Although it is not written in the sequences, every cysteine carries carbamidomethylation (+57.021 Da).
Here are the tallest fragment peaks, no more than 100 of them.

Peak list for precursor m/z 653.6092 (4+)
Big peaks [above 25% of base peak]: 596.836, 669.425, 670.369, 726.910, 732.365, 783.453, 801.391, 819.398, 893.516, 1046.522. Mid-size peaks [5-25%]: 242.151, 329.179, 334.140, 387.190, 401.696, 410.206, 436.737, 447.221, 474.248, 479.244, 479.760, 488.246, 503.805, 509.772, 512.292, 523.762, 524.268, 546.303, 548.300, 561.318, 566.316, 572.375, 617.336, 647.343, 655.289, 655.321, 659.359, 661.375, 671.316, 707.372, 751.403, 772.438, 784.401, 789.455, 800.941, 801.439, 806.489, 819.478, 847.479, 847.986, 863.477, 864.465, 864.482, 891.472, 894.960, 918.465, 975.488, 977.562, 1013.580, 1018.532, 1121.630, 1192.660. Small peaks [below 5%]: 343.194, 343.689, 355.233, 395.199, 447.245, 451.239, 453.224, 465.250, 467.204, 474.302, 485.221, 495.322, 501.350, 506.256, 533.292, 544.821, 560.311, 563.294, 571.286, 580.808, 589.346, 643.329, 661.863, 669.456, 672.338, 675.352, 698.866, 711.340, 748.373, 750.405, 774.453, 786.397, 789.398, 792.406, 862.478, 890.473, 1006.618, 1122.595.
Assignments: int(GAI) 242.151, int(GAIL) 355.233, int(IADS) 387.190, b7(2+) 410.206, y13(3+) 447.245, b9-H2O(2+) 479.244, b9(2+) 488.246, y10(2+) 503.805, b10(2+) 523.762, b10(2+)+i 524.268, b4 546.303, y11(2+) 561.318, y6 572.375, a5 589.346, y12(2+) 596.836, b5 617.336, y7 669.425, b6 732.365, y8-NH3 789.455, b7-H2O 801.391, y8 806.489, b7 819.398, y17(2+) 847.479, y17(2+)+i 847.986, a8 890.473, y9 893.516, b8 918.465, b9 975.488, a10 1018.532, b10 1046.522, y11 1121.630, y12 1192.660
First choice: FREIADSVGAILM(ox)ADISHPAGLIAK - 0.90
Calculated mass: 2610.3840 Da; Share of listed intensity explained: 49%; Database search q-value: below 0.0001; Protein match: Serine hydroxymethyltransferase (glyA, A0AA94F2B7); Neutral mass: 2610.408 Da; Order not shown by the fragments: F1-I4, A20-K25

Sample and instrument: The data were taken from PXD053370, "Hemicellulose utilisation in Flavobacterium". organism=Flavobacterium sp. F52. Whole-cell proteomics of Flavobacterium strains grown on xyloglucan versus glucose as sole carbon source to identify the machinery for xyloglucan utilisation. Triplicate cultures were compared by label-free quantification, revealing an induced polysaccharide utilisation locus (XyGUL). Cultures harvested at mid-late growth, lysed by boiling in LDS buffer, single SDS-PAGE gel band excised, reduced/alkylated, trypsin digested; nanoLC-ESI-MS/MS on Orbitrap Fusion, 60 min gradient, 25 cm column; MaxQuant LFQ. Recorded for this sample: material: whole cells; medium: minimal A medium with glucose. The digestion used trypsin. Instrument used: Orbitrap Fusion.